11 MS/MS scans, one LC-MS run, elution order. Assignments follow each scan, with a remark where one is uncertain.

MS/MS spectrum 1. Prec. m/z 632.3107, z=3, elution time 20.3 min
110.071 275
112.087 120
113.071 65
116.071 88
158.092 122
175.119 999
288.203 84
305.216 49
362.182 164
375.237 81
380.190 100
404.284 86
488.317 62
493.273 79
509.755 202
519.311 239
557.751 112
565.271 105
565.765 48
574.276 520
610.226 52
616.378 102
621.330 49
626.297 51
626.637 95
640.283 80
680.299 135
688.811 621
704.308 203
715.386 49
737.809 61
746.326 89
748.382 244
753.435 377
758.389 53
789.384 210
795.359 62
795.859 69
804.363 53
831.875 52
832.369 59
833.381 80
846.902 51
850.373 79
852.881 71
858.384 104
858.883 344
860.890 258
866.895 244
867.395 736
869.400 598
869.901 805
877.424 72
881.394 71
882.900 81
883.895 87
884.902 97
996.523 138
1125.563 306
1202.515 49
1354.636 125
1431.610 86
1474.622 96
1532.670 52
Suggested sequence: (tmtpro)-VDNDENEHQLSLR with a sodium ion in place of a proton (+21.982 Da) (unlocalised)
Conf.: 0.90
Species: Homo sapiens
Ion assignments: 175.119 y1 +R, 288.203 y2 +L, 375.237 y3 +S, 488.317 y4 +L, 616.378 y5 +Q, 753.435 y6 +H, 509.755 y8^2+ +NE(na), 574.276 y9^2+ +E, 688.811 y11^2+ +ND, 746.326 y12^2+ +D, 404.284 b1 +(tmtpro)-V, 519.311 b2 +D, 748.382 b4 +ND, 877.424 b5 +E, 640.283 b8^2+ +NE(na)H, 704.308 b9^2+ +Q, 804.363 b11^2+ +LS, 158.092 y1-NH3, 565.271 y9-H2O^2+, 565.765 y9-NH3^2+, 680.299 y11-NH3^2+, 1474.622 y12-NH3, 737.809 y12-NH3^2+, 795.359 b11-H2O^2+, 795.859 b11-NH3^2+, 626.637 precursor-NH3^3+, 110.071 imm. H, 112.087 imm. R-NH3, 305.216 tag ion

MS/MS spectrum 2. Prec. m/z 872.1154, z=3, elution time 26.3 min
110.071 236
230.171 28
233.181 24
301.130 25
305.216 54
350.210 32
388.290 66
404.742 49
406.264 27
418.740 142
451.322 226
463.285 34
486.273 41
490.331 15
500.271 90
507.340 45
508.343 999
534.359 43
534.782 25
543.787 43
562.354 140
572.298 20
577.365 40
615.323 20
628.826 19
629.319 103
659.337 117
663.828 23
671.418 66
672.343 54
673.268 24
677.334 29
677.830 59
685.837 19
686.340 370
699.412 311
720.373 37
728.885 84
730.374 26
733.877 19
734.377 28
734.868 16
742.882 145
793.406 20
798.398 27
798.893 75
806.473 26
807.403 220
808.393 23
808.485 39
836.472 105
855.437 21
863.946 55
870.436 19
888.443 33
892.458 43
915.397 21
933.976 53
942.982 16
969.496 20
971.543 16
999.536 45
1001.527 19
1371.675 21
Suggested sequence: (tmtpro)-TGVHHYSGNNIELGTAC(triox)GK(tmtpro)
Conf.: 0.90
Calculated monoisotopic mass: 2613.3102 Da | Matched intensity: 86% | Cleavages seen: 18 of 18 | Species: Homo sapiens
Ion assignments: 451.322 y1 +K(tmtpro), 508.343 y2 +G, 659.337 y3 +C(triox), 730.374 y4 +A, 888.443 y6 +GT, 1001.527 y7 +L, 808.393 y13^2+, 406.264 b1 +(tmtpro)-T, 463.285 b2 +G, 562.354 b3 +V, 699.412 b4 +H, 350.210 b4^2+, 836.472 b5 +H, 418.740 b5^2+, 999.536 b6 +Y, 500.271 b6^2+, 543.787 b7^2+ +S, 572.298 b8^2+ +G, 629.319 b9^2+ +N, 1371.675 b10 +N, 686.340 b10^2+, 742.882 b11^2+ +I, 807.403 b12^2+ +E, 863.946 b13^2+ +L, 892.458 b14^2+ +G, 942.982 b15^2+ +T, 490.331 y2-H2O, 870.436 y6-H2O, 534.782 b7-H2O^2+, 677.334 b10-H2O^2+, 677.830 b10-NH3^2+, 733.877 b11-H2O^2+, 734.377 b11-NH3^2+, 798.398 b12-H2O^2+, 798.893 b12-NH3^2+, 855.437 b13-NH3^2+, 933.976 b15-H2O^2+, 969.496 b16-H2O^2+, 534.359 a3, 671.418 a4, 971.543 a6, 301.130 HY internal, 110.071 imm. H, 305.216 tag ion

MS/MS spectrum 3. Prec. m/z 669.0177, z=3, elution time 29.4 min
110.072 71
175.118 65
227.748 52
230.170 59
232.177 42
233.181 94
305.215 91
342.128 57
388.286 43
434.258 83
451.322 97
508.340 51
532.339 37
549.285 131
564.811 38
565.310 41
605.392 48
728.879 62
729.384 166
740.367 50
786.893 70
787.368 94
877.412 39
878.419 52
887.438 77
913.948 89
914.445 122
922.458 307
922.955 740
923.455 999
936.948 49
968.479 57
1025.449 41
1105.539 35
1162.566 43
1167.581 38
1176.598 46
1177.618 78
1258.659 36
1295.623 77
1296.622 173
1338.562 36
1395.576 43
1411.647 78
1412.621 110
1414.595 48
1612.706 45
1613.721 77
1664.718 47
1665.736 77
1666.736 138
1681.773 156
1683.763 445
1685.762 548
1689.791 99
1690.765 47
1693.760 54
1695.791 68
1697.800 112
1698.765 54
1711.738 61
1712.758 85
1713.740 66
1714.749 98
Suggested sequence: unknown

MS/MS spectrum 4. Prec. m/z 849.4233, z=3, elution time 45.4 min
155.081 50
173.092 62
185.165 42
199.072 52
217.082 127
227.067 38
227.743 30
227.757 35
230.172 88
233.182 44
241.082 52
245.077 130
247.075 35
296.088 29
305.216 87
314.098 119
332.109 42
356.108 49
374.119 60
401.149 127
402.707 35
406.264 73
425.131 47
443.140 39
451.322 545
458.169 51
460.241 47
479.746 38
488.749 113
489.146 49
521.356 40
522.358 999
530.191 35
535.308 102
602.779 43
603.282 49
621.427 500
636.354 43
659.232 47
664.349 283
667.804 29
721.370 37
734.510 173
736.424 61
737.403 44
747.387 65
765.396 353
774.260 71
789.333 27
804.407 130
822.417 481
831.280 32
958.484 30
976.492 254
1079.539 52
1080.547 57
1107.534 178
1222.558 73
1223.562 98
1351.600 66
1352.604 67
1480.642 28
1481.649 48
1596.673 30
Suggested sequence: (tmtpro)-TEETGPGMDEEDSELVAK(tmtpro) with an M+1 precursor
Conf.: 0.99
Calculated monoisotopic mass: 2544.2398 Da | Matched intensity: 83% | Cleavages seen: 14 of 17 | Species: Homo sapiens
Ion assignments: 451.322 y1 +K(tmtpro), 522.358 y2 +A, 621.427 y3 +V, 734.510 y4 +L, 406.264 b1 +(tmtpro)-T, 535.308 b2 +E, 664.349 b3 +E, 765.396 b4 +T, 822.417 b5 +G, 976.492 b7 +PG, 1107.534 b8 +M, 1222.558 b9 +D, 1351.600 b10 +E, 1480.642 b11 +E, 747.387 b4-H2O, 804.407 b5-H2O, 958.484 b7-H2O, 636.354 a3, 737.403 a4, 1079.539 a8, 155.081 GP internal, 199.072 SE-H2O internal, 217.082 SE internal, 227.067 DE-H2O internal, 245.077 DE internal, 247.075 MD internal, 314.098 EDS-H2O internal, 332.109 EDS internal, 356.108 DEE-H2O internal, 374.119 DEE internal, 401.149 PGMD internal, 489.146 DEED internal, 530.191 PGMDE internal, 659.232 PGMDEE internal, 305.216 tag ion, 1080.547 a8 M+1, 1223.562 b9 M+1, 1352.604 b10 M+1, 1481.649 b11 M+1

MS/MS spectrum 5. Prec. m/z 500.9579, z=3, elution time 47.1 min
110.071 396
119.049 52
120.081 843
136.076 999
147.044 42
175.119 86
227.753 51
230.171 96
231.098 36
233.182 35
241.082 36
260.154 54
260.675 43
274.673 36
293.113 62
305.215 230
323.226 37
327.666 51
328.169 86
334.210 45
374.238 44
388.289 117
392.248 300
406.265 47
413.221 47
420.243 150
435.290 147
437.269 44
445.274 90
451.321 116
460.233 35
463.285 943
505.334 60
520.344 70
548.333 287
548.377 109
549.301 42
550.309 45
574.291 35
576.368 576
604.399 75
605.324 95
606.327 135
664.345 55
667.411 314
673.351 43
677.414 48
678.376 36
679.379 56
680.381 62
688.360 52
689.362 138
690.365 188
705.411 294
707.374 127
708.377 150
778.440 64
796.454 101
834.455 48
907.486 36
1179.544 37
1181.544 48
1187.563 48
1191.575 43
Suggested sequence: (tmtpro)-SALEEFS(-h2o)K(tmtpro)
Conf.: 0.90
Calculated monoisotopic mass: 1499.8481 Da | Matched intensity: 50% | Cleavages seen: 7 of 7 | Species: Homo sapiens
Ion assignments: 451.321 y1 +K(tmtpro), 520.344 y2 +S(-h2o), 260.675 y2^2+, 667.411 y3 +F, 334.210 y3^2+, 796.454 y4 +E, 392.248 b1 +(tmtpro)-S, 463.285 b2 +A, 576.368 b3 +L, 705.411 b4 +E, 834.455 b5 +E, 778.440 y4-H2O, 907.486 y5-H2O, 445.274 b2-H2O, 435.290 a2, 548.377 a3, 677.414 a4, 120.081 imm. F, 305.215 tag ion

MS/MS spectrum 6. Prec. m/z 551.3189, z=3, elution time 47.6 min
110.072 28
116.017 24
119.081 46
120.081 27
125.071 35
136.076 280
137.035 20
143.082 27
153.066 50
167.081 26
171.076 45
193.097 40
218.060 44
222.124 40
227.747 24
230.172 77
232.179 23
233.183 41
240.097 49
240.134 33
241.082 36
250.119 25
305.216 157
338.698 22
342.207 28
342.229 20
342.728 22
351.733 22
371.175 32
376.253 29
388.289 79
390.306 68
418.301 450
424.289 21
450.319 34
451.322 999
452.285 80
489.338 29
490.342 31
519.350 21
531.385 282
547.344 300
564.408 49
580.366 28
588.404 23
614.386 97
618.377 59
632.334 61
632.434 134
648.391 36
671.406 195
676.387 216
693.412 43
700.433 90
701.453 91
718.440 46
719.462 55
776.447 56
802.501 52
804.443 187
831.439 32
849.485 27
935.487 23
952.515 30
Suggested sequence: (tmtpro)-LLTSTC(cam)GYK(tmtpro) with an M+1 precursor
Conf.: 0.99
Calculated monoisotopic mass: 1649.9308 Da | Matched intensity: 54% | Cleavages seen: 8 of 8 | Species: Homo sapiens
Ion assignments: 451.322 y1 +K(tmtpro), 614.386 y2 +Y, 671.406 y3 +G, 831.439 y4 +C(cam), 418.301 b1 +(tmtpro)-L, 531.385 b2 +L, 632.434 b3 +T, 719.462 b4 +S, 701.453 b4-H2O, 802.501 b5-H2O, 390.306 a1, 218.060 C(cam)G internal, 136.076 imm. Y, 305.216 tag ion

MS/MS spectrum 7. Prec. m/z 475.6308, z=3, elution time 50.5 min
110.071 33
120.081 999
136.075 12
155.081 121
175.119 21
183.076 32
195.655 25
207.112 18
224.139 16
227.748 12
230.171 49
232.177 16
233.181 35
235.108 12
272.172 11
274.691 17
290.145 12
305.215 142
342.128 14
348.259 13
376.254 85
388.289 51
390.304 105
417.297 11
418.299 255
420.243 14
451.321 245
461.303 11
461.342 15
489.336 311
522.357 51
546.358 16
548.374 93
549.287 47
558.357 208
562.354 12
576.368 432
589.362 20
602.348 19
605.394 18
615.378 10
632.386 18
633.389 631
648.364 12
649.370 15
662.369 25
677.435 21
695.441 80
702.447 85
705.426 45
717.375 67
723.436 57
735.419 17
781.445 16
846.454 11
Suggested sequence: (tmtpro)-IASFPT(-h2o)AK(tmtpro)
Conf.: 0.90
Calculated monoisotopic mass: 1423.8684 Da | Matched intensity: 69% | Cleavages seen: 7 of 7 | Species: Homo sapiens
Ion assignments: 451.321 y1 +K(tmtpro), 522.357 y2 +A, 605.394 y3 +T(-h2o), 702.447 y4 +P, 418.299 b1 +(tmtpro)-I, 489.336 b2 +A, 576.368 b3 +S, 723.436 b4 +F, 558.357 b3-H2O, 705.426 b4-H2O, 390.304 a1, 461.342 a2, 548.374 a3, 695.441 a4, 155.081 T(-h2o)A internal, 207.112 SF-CO internal, 235.108 SF internal, 120.081 imm. F, 305.215 tag ion

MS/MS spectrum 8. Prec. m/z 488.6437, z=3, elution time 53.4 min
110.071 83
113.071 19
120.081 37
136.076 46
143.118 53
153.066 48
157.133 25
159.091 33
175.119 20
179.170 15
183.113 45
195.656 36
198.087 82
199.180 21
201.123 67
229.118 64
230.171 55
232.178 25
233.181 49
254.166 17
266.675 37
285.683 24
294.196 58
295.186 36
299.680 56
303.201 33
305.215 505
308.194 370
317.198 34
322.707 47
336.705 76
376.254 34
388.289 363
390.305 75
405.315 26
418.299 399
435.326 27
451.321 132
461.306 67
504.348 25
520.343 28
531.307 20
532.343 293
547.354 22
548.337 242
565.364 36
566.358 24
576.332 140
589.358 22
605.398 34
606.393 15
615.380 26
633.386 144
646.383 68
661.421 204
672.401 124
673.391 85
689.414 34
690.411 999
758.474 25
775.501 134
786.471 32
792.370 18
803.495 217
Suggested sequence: (tmtpro)-LNTGILN(-nh3)K(tmtpro)
Conf.: 0.75
Also possible: something else (prob. 0.25)
Ion assignments: 451.321 y1 +K(tmtpro), 548.337 y2 +N(-nh3), 661.421 y3 +L, 418.299 b1 +(tmtpro)-L, 532.343 b2 +N, 633.386 b3 +T, 690.411 b4 +G, 803.495 b5 +I, 531.307 y2-NH3, 615.380 b3-H2O, 672.401 b4-H2O, 673.391 b4-NH3, 786.471 b5-NH3, 390.305 a1, 504.348 a2, 605.398 a3, 775.501 a5, 305.215 tag ion

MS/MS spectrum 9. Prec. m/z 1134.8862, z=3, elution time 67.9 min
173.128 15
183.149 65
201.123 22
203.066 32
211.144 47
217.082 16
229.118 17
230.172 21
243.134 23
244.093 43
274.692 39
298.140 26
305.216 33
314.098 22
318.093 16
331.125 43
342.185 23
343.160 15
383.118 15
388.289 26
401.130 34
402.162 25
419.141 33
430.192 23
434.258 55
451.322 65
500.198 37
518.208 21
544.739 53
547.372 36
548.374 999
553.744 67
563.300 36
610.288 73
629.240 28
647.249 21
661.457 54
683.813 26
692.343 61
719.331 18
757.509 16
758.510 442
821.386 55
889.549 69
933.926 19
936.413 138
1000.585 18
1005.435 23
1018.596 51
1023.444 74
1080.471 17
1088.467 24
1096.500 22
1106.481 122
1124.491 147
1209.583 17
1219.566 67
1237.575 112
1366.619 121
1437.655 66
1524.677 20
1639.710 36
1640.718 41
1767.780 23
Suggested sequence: (tmtpro)-EEEEDSTIEASDQVSDDTVEMPLPK(tmtpro) with an M+1 precursor
Conf.: 0.99
Calculated monoisotopic mass: 3400.6213 Da | Matched intensity: 85% | Cleavages seen: 19 of 24 | Species: Homo sapiens
Ion assignments: 451.322 y1 +K(tmtpro), 548.374 y2 +P, 274.692 y2^2+, 661.457 y3 +L, 758.510 y4 +P, 889.549 y5 +M, 1018.596 y6 +E, 434.258 b1 +(tmtpro)-E, 563.300 b2 +E, 692.343 b3 +E, 821.386 b4 +E, 936.413 b5 +D, 1023.444 b6 +S, 1124.491 b7 +T, 1237.575 b8 +I, 1366.619 b9 +E, 1437.655 b10 +A, 1524.677 b11 +S, 1639.710 b12 +D, 1767.780 b13 +Q, 1000.585 y6-H2O, 1005.435 b6-H2O, 1106.481 b7-H2O, 1219.566 b8-H2O, 1096.500 a7, 1209.583 a8, 173.128 TV-CO internal, 183.149 PL-CO internal, 201.123 TV internal, 203.066 DS internal, 211.144 PL internal, 217.082 DT internal, 229.118 VE internal, 243.134 IE internal, 244.093 DQ internal, 318.093 SDD internal, 331.125 SDQ internal, 342.185 MPL internal, 343.160 DQV internal, 402.162 ASDQ internal, 419.141 SDDT internal, 430.192 SDQV internal, 305.216 tag ion, 1640.718 b12 M+1

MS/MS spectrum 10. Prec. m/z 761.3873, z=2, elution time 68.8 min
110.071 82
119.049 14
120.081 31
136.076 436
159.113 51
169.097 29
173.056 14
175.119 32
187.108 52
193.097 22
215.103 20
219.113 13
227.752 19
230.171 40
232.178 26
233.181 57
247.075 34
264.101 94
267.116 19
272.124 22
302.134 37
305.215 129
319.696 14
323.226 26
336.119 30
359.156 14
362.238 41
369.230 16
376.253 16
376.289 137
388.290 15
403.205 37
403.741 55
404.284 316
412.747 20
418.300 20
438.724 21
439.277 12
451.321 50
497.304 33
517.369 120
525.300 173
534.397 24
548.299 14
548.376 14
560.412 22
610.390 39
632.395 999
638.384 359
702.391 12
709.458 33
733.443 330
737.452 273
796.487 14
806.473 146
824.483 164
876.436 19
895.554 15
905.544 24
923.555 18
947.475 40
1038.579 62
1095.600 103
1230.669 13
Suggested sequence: (tmtpro)-GYLVSVDGYMN
Conf.: 0.99
Calculated monoisotopic mass: 1520.7506 Da | Matched intensity: 44% | Cleavages seen: 9 of 10 | Species: Homo sapiens
Ion assignments: 264.101 y2 +MN, 362.238 b1 +(tmtpro)-G, 525.300 b2 +Y, 638.384 b3 +L, 737.452 b4 +V, 824.483 b5 +S, 923.555 b6 +V, 1038.579 b7 +D, 1095.600 b8 +G, 247.075 y2-NH3, 806.473 b5-H2O, 905.544 b6-H2O, 497.304 a2, 610.390 a3, 709.458 a4, 796.487 a5, 895.554 a6, 272.124 VDG internal, 302.134 SVD internal, 336.119 DGY internal, 359.156 SVDG internal, 136.076 imm. Y, 305.215 tag ion

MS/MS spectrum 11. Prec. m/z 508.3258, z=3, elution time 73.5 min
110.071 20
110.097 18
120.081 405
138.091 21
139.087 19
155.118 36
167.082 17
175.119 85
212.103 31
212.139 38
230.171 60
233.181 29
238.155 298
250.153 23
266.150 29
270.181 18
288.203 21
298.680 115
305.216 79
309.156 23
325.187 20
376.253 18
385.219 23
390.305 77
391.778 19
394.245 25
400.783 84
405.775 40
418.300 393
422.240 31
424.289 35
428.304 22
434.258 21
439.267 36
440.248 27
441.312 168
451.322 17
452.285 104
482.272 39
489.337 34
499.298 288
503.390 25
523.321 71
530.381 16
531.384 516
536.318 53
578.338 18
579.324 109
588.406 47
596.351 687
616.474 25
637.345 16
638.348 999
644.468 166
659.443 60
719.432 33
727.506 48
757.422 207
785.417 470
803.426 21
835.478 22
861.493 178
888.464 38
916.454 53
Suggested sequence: (tmtpro)-ILIT(-h2o)TVPPNLR
Conf.: 0.55
Also possible: (tmtpro)-ILITT(-h2o)VPPNLR (prob. 0.30)
The peaks do not settle the modification site.
Species: Homo sapiens
Ion assignments for the first candidate: 175.119 y1 +R, 288.203 y2 +L, 499.298 y4 +PN, 250.153 y4^2+, 596.351 y5 +P, 298.680 y5^2+, 418.300 b1 +(tmtpro)-I, 531.384 b2 +L, 644.468 b3 +I, 727.506 b4 +T(-h2o), 385.219 y3-NH3, 482.272 y4-NH3, 579.324 y5-NH3, 861.493 y8-H2O, 390.305 a1, 503.390 a2, 616.474 a3, 212.103 PN internal, 309.156 PPN internal, 325.187 PNL internal, 422.240 PPNL internal, 305.216 tag ion

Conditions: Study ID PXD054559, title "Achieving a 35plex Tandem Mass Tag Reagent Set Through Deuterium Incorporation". Derived from Homo sapiens. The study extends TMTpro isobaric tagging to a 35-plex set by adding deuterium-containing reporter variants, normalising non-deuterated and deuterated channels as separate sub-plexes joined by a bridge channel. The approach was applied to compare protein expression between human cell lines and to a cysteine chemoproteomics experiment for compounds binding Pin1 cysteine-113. Recorded for this sample: material: cells. For digestion, trypsin was used. Fragmentation technique: HCD.